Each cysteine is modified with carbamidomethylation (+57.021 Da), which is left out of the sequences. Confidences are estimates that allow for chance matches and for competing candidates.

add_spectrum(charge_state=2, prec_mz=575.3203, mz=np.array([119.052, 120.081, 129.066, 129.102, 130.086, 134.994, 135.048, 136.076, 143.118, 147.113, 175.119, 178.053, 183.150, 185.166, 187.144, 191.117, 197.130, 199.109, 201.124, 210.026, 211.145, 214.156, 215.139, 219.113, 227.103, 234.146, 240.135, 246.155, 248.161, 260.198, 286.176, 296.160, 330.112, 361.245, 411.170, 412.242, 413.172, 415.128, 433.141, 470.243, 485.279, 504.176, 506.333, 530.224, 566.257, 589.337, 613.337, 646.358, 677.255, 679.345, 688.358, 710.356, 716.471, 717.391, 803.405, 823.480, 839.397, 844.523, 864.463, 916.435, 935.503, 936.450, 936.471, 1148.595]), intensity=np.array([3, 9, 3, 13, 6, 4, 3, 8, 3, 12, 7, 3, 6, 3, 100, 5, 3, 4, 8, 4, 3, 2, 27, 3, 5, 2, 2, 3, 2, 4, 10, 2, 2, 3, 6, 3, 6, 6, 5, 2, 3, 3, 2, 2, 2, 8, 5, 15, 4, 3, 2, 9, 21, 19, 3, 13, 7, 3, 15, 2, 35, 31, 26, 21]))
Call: TIAFAGPMLTK
Certainty: 99%
Close rivals: nothing close
Error: -0.3 ppm; Explained intensity: 52%; Backbone bonds with an ion: 8 of 10; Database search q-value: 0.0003; Protein match: ATP-dependent RNA helicase DBP8 (DBP8, P38719); Precursor neutral mass: 1148.626 Da; Residues the ladder does not order: T1-I2, P7-M8
What each peak is:
120.081,imm. F
129.066,AG internal
129.102,y1-H2O
130.086,y1-NH3
147.113,y1
187.144,a2
191.117,AF-CO internal
197.130,b2-H2O
215.139,b2
219.113,AF internal
248.161,y2
286.176,b3
361.245,y3
589.337,y5
646.358,y6
717.391,y7
864.463,y8
935.503,y9

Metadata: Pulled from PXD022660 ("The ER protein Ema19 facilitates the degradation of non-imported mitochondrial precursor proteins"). Species in the dataset: Chlamydomonas reinhardtii and Saccharomyces cerevisiae. Conditions of this sample: material: cell lysate; medium: full medium with 2% glucose; extract: GFP-Trap co-immunoprecipitation, on-bead tryptic digest. Proteins were cut into peptides with trypsin. Spectra were acquired on Q Exactive HF. Charge deconvolution was applied to those fragments whose charge was readable.